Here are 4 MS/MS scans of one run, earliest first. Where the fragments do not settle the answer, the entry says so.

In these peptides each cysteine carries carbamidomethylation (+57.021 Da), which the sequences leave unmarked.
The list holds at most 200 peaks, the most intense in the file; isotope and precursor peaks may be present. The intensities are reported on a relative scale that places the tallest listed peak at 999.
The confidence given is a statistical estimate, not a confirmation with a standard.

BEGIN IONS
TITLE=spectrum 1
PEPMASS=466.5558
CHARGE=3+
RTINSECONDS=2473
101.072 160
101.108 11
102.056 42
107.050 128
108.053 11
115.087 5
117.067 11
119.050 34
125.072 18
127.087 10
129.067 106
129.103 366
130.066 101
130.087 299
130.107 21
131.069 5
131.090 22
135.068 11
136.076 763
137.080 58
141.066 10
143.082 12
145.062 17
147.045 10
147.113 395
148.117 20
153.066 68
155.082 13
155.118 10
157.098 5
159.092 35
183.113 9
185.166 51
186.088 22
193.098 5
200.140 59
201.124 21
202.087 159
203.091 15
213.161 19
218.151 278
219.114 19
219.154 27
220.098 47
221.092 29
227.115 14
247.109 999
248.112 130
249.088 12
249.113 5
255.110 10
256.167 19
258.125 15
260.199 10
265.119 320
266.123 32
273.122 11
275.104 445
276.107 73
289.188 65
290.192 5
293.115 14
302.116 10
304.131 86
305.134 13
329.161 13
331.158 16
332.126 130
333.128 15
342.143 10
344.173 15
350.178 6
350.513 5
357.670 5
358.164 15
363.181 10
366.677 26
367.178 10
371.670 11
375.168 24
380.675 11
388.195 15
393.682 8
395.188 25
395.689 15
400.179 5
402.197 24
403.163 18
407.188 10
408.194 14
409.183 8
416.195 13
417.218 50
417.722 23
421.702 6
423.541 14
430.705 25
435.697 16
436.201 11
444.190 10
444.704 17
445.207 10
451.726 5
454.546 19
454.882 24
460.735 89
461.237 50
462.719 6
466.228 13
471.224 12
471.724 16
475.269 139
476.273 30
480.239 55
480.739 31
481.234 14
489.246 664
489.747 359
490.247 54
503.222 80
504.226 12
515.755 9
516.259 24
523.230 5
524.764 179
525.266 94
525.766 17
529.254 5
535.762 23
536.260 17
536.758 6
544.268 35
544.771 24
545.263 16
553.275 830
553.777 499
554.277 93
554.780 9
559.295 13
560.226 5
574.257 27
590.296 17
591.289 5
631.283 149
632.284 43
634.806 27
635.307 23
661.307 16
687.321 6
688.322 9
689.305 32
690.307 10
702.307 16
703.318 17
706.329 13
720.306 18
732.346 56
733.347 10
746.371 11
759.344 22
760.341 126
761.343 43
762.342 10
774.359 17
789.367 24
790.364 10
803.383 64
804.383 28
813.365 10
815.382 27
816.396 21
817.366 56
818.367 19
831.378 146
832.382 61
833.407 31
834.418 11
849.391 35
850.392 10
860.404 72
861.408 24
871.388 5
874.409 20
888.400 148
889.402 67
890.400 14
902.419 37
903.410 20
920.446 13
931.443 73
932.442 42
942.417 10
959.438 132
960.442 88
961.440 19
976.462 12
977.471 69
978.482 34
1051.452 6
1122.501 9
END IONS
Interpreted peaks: y(1) +K 147.113 | y(2) +A 218.151 | y(3) +A 289.188 | y(4) +W 475.269 | y(5) +D 590.296 | y(7)²⁺ +SR 417.218 | y(8)²⁺ +S 460.735 | y(9)²⁺ +G 489.246 | y(10)²⁺ +A 524.764 | y(10)³⁺ 350.178 | y(11)²⁺ +G 553.275 | y(12)²⁺ +Y 634.806 | y(12)³⁺ 423.541 | b(2) +EY 293.115 | y(1)-H2O 129.103 | y(1)-NH3 130.087 | y(2)-H2O 200.140 | y(2)-NH3 201.124 | y(7)-NH3 816.396 | y(8)-H2O²⁺ 451.726 | y(9)-H2O²⁺ 480.239 | y(10)-H2O²⁺ 515.755 | y(11)-H2O²⁺ 544.268 | b(2)-H2O 275.104 | b(3)-H2O 332.126 | b(4)-H2O 403.163 | a(1) 102.056 | a(2) 265.119 | int. GA-CO 101.072 | int. AA-CO 115.087 | int. GS-CO 117.067 | int. GA 129.067 | int. AA 143.082 | int. GS 145.062 | int. GAG 186.088 | int. YG-CO 193.098 | int. YG 221.092 | int. WA 258.125 | int. GAGS 273.122 | int. DW 302.116 | int. WAA 329.161 | int. GSSR 388.195 | int. DWAA 444.190 | int. RDWA 529.254 | imm K 101.108 | imm Y 136.076 | imm W 159.092 | y(1)-H2O M+1 130.107 | y(1)-NH3 M+1 131.090 | imm Y M+1 137.080 | y(1) M+1 148.117 | y(2) M+1 219.154 | a(2) M+1 266.123 | b(2)-H2O M+1 276.107 | y(3) M+1 290.192 | b(3)-H2O M+1 333.128 | y(10)³⁺ M+1 350.513 | y(7)²⁺ M+1 417.722 | y(8)²⁺ M+1 461.237 | y(4) M+1 476.273 | y(9)-H2O²⁺ M+1 480.739 | y(9)²⁺ M+1 489.747 | y(9)²⁺ M+2 490.247 | y(10)²⁺ M+1 525.266 | y(10)²⁺ M+2 525.766 | y(11)-H2O²⁺ M+1 544.771 | y(11)²⁺ M+1 553.777 | y(11)²⁺ M+2 554.277 | y(11)²⁺ M+3 554.780 | y(12)²⁺ M+1 635.307
Likeliest peptide: EYGAGSSRDWAAK, almost certain
Protein match: Cytoplasmic aconitate hydratase (ACO1, P21399)

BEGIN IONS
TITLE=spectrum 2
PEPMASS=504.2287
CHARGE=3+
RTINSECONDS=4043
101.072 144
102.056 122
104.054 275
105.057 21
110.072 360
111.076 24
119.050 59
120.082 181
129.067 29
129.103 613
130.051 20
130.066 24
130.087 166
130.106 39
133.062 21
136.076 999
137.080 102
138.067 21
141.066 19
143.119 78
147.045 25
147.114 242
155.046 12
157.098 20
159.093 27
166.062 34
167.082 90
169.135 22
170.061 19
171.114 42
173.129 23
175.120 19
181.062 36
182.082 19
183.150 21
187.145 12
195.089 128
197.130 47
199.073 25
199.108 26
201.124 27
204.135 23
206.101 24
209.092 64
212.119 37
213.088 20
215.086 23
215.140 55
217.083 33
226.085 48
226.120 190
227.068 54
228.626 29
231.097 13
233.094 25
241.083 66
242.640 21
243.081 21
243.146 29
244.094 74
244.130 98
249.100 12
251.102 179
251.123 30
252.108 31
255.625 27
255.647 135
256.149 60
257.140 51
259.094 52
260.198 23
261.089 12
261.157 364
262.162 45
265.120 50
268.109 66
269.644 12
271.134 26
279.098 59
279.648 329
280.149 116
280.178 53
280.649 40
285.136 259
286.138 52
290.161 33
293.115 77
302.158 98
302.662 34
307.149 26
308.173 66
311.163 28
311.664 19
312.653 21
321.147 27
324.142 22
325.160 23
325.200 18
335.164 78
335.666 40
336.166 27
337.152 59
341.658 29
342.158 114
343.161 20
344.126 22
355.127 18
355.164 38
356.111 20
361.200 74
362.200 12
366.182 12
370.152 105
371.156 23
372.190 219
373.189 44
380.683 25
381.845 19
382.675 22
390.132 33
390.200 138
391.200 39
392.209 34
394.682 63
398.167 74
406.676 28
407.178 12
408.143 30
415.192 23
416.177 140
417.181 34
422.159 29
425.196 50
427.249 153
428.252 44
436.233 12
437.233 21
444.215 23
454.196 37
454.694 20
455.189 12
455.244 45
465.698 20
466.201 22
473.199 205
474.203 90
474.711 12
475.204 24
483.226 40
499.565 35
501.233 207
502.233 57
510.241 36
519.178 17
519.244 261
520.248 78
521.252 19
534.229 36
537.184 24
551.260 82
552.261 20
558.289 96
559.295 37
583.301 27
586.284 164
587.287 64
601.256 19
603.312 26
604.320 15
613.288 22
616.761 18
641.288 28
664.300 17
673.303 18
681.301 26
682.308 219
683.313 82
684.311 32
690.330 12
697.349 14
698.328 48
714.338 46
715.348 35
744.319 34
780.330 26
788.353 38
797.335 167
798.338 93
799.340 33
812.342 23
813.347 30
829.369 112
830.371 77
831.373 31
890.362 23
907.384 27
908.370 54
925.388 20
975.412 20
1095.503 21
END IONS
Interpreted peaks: y(1) +K 147.114 | y(2) +N 261.157 | y(3) +E 390.200 | y(4) +E 519.244 | y(5) +Y 682.308 | y(5)²⁺ 341.658 | y(6) +D 797.335 | y(7) +Q 925.388 | y(9) +GI 1095.503 | b(3) +MFH 416.177 | b(4) +G 473.199 | b(5) +I 586.284 | b(6) +Q 714.338 | b(7) +D 829.369 | b(7)²⁺ 415.192 | y(1)-H2O 129.103 | y(1)-NH3 130.087 | y(2)-H2O 243.146 | y(2)-NH3 244.130 | y(3)-H2O 372.190 | y(4)-H2O 501.233 | y(5)-H2O 664.300 | y(7)-H2O 907.384 | y(7)-NH3 908.370 | y(7)-H2O²⁺ 454.196 | b(3)-H2O 398.167 | b(4)-H2O 455.189 | b(7)-NH3 812.342 | b(7)-NH3²⁺ 406.676 | b(8)-NH3 975.412 | b(10)-H2O²⁺ 616.761 | a(2) 251.123 | a(5) 558.289 | int. GI-CO 143.119 | int. GI 171.114 | int. HG 195.089 | int. EE-CO 231.097 | int. EE-H2O 241.083 | int. QD 244.094 | int. DY-CO 251.102 | int. FH-CO 257.140 | int. EE 259.094 | int. YE-CO 265.120 | int. DY 279.098 | int. FH 285.136 | int. YE 293.115 | int. HGI 308.173 | int. FHG 342.158 | int. DYE-H2O 390.132 | int. DYE 408.143 | int. YEE 422.159 | int. HGIQ 436.233 | int. FHGI 455.244 | int. DYEE 537.184 | imm Q 101.072 | imm E 102.056 | imm M 104.054 | imm H 110.072 | imm F 120.082 | imm Y 136.076 | imm M M+1 105.057 | imm H M+1 111.076 | imm Y M+1 137.080 | int. DY-CO M+1 252.108 | y(2) M+1 262.162 | int. FH M+1 286.138 | int. FHG M+1 343.161 | y(3)-H2O M+1 373.189 | y(3) M+1 391.200 | b(7)-NH3²⁺ M+1 407.178 | b(3) M+1 417.181 | y(7)-H2O²⁺ M+1 454.694 | b(4) M+1 474.203 | b(4) M+2 475.204 | y(4)-H2O M+1 502.233 | y(4) M+1 520.248 | y(4) M+2 521.252 | a(5) M+1 559.295 | b(5) M+1 587.287 | y(5) M+1 683.313 | y(5) M+2 684.311 | b(6) M+1 715.348 | y(6) M+1 798.338 | y(6) M+2 799.340 | b(7) M+1 830.371 | b(7) M+2 831.373
Likeliest peptide: MFHGIQDYEENK, almost certain
Protein match: Phytanoyl-CoA dioxygenase, peroxisomal (PHYH, O14832)

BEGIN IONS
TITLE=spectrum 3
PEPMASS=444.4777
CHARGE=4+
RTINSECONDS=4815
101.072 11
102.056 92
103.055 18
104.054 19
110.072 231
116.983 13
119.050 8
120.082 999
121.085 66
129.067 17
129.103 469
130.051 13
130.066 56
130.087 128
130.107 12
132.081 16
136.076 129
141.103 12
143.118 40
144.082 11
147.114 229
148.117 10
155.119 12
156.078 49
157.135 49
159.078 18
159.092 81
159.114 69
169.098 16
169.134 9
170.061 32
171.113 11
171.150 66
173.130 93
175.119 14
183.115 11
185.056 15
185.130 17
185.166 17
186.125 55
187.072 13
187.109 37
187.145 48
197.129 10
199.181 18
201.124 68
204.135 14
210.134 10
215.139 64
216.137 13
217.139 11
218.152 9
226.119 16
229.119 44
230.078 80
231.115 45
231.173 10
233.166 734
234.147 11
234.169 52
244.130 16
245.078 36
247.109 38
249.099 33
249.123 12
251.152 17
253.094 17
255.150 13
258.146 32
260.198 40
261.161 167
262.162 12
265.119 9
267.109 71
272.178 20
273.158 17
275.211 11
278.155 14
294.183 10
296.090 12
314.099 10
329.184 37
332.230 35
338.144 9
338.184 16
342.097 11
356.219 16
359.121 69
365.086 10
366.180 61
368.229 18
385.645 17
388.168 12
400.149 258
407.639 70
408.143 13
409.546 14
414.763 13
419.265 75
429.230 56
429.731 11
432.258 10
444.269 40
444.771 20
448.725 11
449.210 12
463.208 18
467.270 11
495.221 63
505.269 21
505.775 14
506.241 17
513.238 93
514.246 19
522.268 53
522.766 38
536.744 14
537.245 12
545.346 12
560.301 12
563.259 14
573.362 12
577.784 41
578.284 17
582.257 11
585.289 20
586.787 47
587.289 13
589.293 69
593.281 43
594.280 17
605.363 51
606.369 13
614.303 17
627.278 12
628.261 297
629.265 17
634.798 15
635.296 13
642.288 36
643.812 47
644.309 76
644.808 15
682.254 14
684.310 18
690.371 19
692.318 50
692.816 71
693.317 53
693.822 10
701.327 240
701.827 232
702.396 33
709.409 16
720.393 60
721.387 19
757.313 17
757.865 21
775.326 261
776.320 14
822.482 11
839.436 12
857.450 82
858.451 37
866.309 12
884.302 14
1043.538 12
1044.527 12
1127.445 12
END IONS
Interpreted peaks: y(1) +K 147.114 | y(2) +K 275.211 | y(3) +G 332.230 | y(4) +S 419.265 | y(4)²⁺ 210.134 | y(6) +SV 605.363 | y(7) +D 720.393 | y(8) +H 857.450 | y(8)²⁺ 429.230 | y(9) +W 1043.538 | y(9)²⁺ 522.268 | y(10)²⁺ +E 586.787 | y(11)²⁺ +N 643.812 | y(12)²⁺ +N(deam) 701.327 | y(13)²⁺ +I 757.865 | b(2) +IF 261.161 | y(1)-H2O 129.103 | y(1)-NH3 130.087 | y(5)-NH3²⁺ 251.152 | y(6)-H2O²⁺ 294.183 | y(8)-H2O 839.436 | y(10)-H2O²⁺ 577.784 | y(11)-H2O²⁺ 634.798 | y(12)-H2O²⁺ 692.318 | y(12)-NH3²⁺ 692.816 | a(2) 233.166 | int. SV-CO 159.114 | int. SV-H2O 169.098 | int. GK 186.125 | int. SV 187.109 | int. IN(deam)-CO 201.124 | int. VSG-H2O 226.119 | int. IN(deam) 229.119 | int. N(deam)N 230.078 | int. VSG 244.130 | int. HD 253.094 | int. SGK 273.158 | int. N(deam)NE 359.121 | imm E 102.056 | imm H 110.072 | imm F 120.082 | imm W 159.092 | imm F M+1 121.085 | y(1) M+1 148.117 | a(2) M+1 234.169 | b(2) M+1 262.162 | y(8)²⁺ M+1 429.731 | y(9)²⁺ M+1 522.766 | y(10)-H2O²⁺ M+1 578.284 | y(10)²⁺ M+1 587.289 | y(6) M+1 606.369 | y(11)-H2O²⁺ M+1 635.296 | y(12)-NH3²⁺ M+1 693.317 | y(12)-NH3²⁺ M+2 693.822 | y(12)²⁺ M+1 701.827 | y(8) M+1 858.451
Likeliest peptide: IFIN(deam)NEWHDSVSGKK, more likely than not; else IFINN(deam)EWHDSVSGKK, less likely
Protein match: Aldehyde dehydrogenase 1A1 (ALDH1A1, P00352)

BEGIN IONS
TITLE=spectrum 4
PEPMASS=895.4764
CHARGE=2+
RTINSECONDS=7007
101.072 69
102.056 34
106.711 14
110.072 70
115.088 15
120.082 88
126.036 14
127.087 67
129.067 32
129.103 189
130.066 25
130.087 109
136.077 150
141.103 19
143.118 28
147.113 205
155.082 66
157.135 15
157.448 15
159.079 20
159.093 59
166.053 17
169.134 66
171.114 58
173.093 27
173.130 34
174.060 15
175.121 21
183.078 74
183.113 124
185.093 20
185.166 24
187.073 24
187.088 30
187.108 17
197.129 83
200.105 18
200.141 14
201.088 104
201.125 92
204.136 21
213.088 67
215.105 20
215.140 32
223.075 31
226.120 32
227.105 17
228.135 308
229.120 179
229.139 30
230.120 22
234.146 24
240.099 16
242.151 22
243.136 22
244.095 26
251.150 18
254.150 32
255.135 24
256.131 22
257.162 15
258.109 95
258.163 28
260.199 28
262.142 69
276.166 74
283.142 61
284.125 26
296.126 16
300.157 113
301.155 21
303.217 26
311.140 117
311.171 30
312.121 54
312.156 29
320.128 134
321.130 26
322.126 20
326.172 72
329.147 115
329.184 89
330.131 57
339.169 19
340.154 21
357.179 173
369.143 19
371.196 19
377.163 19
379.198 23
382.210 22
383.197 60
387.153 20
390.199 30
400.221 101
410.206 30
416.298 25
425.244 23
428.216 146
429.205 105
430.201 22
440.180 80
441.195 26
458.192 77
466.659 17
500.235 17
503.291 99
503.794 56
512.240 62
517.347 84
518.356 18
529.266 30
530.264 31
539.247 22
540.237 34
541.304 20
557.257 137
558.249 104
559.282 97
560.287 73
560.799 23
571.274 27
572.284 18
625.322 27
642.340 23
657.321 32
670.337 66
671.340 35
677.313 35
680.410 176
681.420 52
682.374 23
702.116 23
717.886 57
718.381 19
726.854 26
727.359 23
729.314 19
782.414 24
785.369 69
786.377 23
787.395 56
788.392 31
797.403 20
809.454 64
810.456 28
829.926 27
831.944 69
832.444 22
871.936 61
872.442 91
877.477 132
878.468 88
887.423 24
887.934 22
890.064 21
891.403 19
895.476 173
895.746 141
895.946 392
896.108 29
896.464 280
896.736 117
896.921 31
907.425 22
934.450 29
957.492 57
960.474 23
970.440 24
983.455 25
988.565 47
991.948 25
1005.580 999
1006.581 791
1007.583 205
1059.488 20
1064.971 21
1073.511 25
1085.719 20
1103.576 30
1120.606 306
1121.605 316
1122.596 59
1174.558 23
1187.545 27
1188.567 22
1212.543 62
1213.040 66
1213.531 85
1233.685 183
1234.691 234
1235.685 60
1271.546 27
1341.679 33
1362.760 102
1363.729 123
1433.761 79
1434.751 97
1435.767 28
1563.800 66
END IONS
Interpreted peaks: y(1) +K 147.113 | y(2) +R 303.217 | y(3) +L 416.298 | y(4) +T 517.347 | y(5) +Y 680.410 | y(6) +E 809.454 | y(8) +PV 1005.580 | y(8)²⁺ 503.291 | y(9) +D 1120.606 | y(9)²⁺ 560.799 | y(10) +L 1233.685 | y(12) +AE 1433.761 | b(2) +GA 129.067 | b(3) +V 228.135 | b(4) +E 357.179 | b(5) +A 428.216 | b(6) +E 557.257 | b(7) +L 670.337 | b(8) +D 785.369 | y(1)-H2O 129.103 | y(1)-NH3 130.087 | y(9)-NH3 1103.576 | b(4)-H2O 339.169 | b(5)-H2O 410.206 | b(6)-H2O 539.247 | a(2) 101.072 | a(3) 200.141 | a(4) 329.184 | a(5) 400.221 | a(6) 529.266 | p²⁺ 895.476 | int. AVE 300.157 | int. EAE-H2O 312.121 | int. DPV 312.156 | int. LDP 326.172 | int. EAE 330.131 | int. AVEA 371.196 | imm E 102.056 | imm Y 136.077 | b(3) M+1 229.139 | y(8)²⁺ M+1 503.794 | b(7) M+1 671.340 | b(8) M+1 786.377 | y(6) M+1 810.456 | y(8) M+1 1006.581 | y(8) M+2 1007.583 | y(9) M+1 1121.605 | y(10) M+1 1234.691 | y(10) M+2 1235.685
Likeliest peptide: GAVEAELDPVEYTLRK, almost certain
Protein match: Ribonuclease P protein subunit p20 (POP7, O75817)

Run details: The analysed material came from Homo sapiens. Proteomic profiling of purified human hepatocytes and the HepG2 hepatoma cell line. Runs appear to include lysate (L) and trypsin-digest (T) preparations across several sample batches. Sample conditions: method: Q Exactive, LC-MS/MS. Cleavage enzyme: trypsin. The peptide ions were fragmented by HCD.